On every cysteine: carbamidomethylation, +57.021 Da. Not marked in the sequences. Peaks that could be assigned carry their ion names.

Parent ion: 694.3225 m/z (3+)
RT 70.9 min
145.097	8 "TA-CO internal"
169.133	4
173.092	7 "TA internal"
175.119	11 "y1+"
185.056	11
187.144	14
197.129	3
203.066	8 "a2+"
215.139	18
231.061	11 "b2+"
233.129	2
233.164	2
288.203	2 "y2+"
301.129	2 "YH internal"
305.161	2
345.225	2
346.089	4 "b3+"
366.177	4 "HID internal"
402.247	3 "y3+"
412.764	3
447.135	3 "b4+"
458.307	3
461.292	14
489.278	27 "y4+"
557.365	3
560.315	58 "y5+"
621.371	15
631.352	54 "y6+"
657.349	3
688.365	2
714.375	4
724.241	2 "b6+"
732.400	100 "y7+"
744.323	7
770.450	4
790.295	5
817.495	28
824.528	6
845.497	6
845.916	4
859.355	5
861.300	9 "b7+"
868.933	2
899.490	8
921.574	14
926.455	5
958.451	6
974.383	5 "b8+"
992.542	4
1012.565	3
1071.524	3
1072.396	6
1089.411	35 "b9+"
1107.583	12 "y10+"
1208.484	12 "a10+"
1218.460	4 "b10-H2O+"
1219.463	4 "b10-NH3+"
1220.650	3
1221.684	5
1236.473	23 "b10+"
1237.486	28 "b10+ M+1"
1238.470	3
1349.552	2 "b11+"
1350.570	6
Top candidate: DDDTNYHIDFITAASNLR
Probability correct: 99%
Mods: none | Formula: C89H133N25O33 | Precursor mass error: -2.0 ppm | Share of listed intensity explained: 65% | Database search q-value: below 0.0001 | Source protein: Ubiquitin-activating enzyme E1 1 (SMACR_01774, A0A8S9A3E3) | Species: Sordaria macrospora | Order not fixed by the main ion series: N5-Y6
Another precursor seems to contribute: LTSKPSNDDLLEIYALYK [z=3] - 215.139 -> b2+, 770.450 -> y6+, 899.490 -> y7+, 958.451 -> b9+, 1012.565 -> y8+, 1071.524 -> b10+

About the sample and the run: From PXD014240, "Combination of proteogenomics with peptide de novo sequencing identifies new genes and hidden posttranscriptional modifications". The sample was sourced from Sordaria macrospora. Recorded for this sample: strain: R19027 (wild type); genotype: wild type; genome: PRJNA391581; material: mycelium; time: 7 days; medium: BMM liquid medium; method: trypsin digestion, pH 8. Proteolysis: trypsin.